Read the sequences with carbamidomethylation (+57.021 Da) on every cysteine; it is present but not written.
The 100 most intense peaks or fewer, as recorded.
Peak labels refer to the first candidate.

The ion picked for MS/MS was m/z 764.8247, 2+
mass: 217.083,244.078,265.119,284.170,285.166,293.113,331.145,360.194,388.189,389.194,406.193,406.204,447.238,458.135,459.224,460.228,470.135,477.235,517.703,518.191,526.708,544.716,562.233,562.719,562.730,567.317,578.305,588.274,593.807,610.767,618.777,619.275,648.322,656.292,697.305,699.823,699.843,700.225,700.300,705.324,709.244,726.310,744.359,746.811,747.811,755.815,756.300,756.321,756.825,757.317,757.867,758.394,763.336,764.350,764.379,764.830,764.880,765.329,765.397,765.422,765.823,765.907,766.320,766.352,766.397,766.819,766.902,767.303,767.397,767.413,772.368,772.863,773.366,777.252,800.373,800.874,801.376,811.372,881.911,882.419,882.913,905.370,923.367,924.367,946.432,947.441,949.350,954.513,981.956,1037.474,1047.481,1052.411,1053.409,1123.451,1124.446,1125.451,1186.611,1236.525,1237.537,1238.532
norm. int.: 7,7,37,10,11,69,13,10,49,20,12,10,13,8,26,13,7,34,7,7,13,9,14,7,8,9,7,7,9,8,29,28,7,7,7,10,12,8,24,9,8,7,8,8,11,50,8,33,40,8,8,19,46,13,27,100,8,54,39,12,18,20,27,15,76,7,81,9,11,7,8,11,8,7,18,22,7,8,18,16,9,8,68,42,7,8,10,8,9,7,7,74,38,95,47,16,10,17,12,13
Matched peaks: 284.170 y2 +HK | 447.238 y3 +Y | 648.322 y5 +NS | 923.367 y7 +CD | 1052.411 y8 +E | 526.708 y8(2+) | 1123.451 y9 +A | 562.233 y9(2+) | 1236.525 y10 +L | 618.777 y10(2+) | 700.300 y11(2+) +Y | 293.113 b2 +EY | 406.193 b3 +L | 477.235 b4 +A | 905.370 y7-H2O | 517.703 y8-H2O(2+) | 518.191 y8-NH3(2+) | 388.189 b3-H2O | 459.224 b4-H2O | 588.274 b5-H2O | 265.119 a2 | 755.815 precursor-H2O(2+) | 756.300 precursor-NH3(2+) | 389.194 b3-H2O iso1 | 460.228 b4-H2O iso1 | 562.730 y9(2+) iso1 | 619.275 y10(2+) iso1 | 756.321 precursor-H2O(2+) iso1 | 756.825 precursor-H2O(2+) iso2 | 924.367 y7 iso1 | 1053.409 y8 iso1 | 1124.446 y9 iso1 | 1125.451 y9 iso2 | 1237.537 y10 iso1 | 1238.532 y10 iso2
Likeliest peptide: EYLAECDNSYHK, probability 99%
Modified residues: only the fixed ones
Formula: C65H93N17O24S
Precursor mass error: +3.2 ppm
Observed mass: 1527.635 Da

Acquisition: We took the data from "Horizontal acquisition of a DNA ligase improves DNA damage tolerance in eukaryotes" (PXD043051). Species of origin: Adineta vaga. Digest: trypsin. Instrument used: timsTOF Pro.